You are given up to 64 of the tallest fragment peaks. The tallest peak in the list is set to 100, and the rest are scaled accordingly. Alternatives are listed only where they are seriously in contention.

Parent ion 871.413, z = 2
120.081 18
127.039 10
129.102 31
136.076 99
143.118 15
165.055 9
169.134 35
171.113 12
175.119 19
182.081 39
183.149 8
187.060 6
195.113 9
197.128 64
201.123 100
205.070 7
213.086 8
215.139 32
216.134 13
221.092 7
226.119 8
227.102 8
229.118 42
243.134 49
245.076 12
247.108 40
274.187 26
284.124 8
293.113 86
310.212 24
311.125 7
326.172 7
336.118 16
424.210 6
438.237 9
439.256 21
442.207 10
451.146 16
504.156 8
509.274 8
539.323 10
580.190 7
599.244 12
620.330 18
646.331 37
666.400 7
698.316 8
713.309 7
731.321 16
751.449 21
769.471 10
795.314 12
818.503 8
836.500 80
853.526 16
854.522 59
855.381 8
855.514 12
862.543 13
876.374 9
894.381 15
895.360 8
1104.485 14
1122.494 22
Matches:
1. DIYGDDESKVPVIEY (fairly confident)
Modifications: none
Chemical formula: C78H116N16O29
Calculated monoisotopic mass: 1740.8094 Da
Matched intensity: 37%
Bonds covered: 5 of 14
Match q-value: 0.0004
From protein: Fatty acid synthase subunit beta (AA0117_g9907, A0A177DWF7)
Protein positions: 1097-1111
Neutral mass: 1740.811 Da
Order not shown by the fragments: D1-I2, Y3-V10, P11-V12
Fragment matches: imm Y 136.076, y1 182.081, a2 201.123, b2 229.118, y2-H2O 293.113, internal PVI 310.212, y2 311.125, internal YGD 336.118, y3 424.210, internal PVIE 439.256, internal YGDD 451.146, y5 620.330, b10-H2O 1104.485, b10 1122.494

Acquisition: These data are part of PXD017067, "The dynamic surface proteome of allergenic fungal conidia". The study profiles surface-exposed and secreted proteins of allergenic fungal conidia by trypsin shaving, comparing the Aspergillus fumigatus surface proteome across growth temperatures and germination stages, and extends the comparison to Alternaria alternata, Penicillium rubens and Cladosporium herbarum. Sample conditions: organism: Alternaria alternata; material: resting conidia. Proteins were proteolysed with trypsin. Acquisition was done on Q Exactive.